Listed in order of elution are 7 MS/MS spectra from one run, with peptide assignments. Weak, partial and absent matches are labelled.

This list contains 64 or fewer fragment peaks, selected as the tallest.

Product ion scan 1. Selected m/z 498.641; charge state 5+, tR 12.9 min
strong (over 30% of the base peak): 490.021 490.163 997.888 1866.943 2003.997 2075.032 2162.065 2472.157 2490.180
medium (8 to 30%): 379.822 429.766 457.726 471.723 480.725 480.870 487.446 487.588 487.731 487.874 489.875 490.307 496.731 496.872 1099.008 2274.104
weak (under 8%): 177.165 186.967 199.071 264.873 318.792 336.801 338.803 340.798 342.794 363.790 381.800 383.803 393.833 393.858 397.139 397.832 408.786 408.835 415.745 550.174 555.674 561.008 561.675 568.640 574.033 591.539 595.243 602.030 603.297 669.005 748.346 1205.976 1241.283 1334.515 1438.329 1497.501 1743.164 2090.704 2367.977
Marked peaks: 1866.943 -> y17, 2003.997 -> y18, 2075.032 -> y19, 2162.065 -> y20, 199.071 -> b2, 397.139 -> b4-H2O
Best match: [Gln->pyro-Glu]-QSESAHGRTGPSTGGRQRSRHEQ
Probability: 60%
Alternative assignments: something unlisted (confidence 40%)
Measured neutral mass: 2488.169 Da

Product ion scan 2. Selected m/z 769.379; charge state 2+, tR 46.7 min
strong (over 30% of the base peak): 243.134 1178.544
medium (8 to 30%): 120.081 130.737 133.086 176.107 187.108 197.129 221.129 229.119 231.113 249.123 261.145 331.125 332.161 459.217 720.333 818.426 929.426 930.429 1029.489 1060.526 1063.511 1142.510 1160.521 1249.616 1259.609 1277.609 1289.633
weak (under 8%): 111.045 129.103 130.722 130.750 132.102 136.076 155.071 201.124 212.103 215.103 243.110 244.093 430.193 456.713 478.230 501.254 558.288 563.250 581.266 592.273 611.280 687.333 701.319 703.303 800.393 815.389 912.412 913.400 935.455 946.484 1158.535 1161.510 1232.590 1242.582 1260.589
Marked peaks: none
Best match: unknown
Measured neutral mass: 1536.743 Da

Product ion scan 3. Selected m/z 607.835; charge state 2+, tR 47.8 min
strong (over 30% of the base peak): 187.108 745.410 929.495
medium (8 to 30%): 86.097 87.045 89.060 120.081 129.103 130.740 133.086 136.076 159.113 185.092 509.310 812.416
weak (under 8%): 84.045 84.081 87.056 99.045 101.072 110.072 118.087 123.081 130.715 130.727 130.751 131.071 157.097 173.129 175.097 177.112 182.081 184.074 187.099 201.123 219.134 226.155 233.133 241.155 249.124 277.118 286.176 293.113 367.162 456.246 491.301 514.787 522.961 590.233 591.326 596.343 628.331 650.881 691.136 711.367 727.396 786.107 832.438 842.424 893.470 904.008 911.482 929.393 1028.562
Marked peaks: 118.087 -> y1, 219.134 -> y2, 745.410 -> y7, 832.438 -> y8, 929.495 -> y9, 1028.562 -> y10, 514.787 -> y10²⁺, 187.108 -> b2, 286.176 -> b3, 201.123 -> y2-H2O, 727.396 -> y7-H2O, 911.482 -> y9-H2O, 456.246 -> y9-H2O²⁺, 159.113 -> a2, 157.097 -> internal PS-CO, 185.092 -> internal PS, 226.155 -> internal PK, 509.310 -> internal PSPKV, 596.343 -> internal PSPKVS, 628.331 -> internal PKVSDT, 84.081 -> immonium K-NH3
Best match: SVVPSPKVSDTV
Probability: 95%
Measured neutral mass: 1213.655 Da

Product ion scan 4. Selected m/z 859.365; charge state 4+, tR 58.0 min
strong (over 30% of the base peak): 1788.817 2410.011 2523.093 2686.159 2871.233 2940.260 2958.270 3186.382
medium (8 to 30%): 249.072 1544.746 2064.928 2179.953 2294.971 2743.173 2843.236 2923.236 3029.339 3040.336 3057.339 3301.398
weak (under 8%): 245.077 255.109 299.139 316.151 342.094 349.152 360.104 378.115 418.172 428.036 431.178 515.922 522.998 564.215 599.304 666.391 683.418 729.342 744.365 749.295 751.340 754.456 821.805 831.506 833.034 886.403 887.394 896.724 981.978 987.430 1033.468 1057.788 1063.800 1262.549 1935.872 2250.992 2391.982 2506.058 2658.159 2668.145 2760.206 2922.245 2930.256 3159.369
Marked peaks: none
Best match: none found
Measured neutral mass: 3433.431 Da

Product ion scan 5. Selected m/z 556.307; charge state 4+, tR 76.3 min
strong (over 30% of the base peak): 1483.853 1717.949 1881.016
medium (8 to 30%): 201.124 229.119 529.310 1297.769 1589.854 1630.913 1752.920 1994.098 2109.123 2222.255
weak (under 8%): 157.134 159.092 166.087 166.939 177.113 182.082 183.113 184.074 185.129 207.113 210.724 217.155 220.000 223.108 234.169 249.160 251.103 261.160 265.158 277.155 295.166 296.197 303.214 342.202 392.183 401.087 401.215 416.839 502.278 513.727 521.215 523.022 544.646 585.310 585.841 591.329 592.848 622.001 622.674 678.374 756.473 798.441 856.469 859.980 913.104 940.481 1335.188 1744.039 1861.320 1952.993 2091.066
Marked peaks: 502.278 -> y4, 2109.123 -> y19, 229.119 -> b2, 342.202 -> b3, 1881.016 -> b17, 1994.098 -> b18, 201.124 -> a2
Best match: IDLVHKVISTDLSIADC[Carbamidomethyl]LLP
Probability: 75%
Alternative assignments: something unlisted (confidence 25%)
Measured neutral mass: 2221.199 Da

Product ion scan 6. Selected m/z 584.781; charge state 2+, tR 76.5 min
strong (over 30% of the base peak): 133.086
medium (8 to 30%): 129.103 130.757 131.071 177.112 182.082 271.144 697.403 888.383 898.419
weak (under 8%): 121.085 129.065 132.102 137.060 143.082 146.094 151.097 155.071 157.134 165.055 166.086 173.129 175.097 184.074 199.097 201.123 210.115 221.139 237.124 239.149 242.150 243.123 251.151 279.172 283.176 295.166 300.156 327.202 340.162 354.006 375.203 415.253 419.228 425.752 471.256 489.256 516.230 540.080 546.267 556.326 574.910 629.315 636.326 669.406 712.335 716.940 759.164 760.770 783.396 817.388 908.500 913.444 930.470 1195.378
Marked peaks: 489.256 -> y3, 636.326 -> y4, 783.396 -> y5, 898.419 -> y6, 143.082 -> b2, 271.144 -> b3
Best match: AAQDFFQRW
Probability: 90%
Species: Homo sapiens
Measured neutral mass: 1167.547 Da

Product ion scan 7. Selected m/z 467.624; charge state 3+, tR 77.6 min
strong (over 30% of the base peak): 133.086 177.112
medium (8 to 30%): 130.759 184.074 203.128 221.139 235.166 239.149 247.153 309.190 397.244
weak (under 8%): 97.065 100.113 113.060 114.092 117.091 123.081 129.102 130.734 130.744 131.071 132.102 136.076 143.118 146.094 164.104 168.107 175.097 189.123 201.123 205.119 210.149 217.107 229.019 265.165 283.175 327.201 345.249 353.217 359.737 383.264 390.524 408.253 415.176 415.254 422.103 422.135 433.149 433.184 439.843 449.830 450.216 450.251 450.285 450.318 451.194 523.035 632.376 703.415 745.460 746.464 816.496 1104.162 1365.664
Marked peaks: none
Best match: no confident match
Measured neutral mass: 1399.850 Da

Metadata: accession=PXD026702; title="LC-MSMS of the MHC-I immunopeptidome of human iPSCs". The sample derives from Homo sapiens. Prep note: protease digestion skipped. MS used: Q Exactive HF.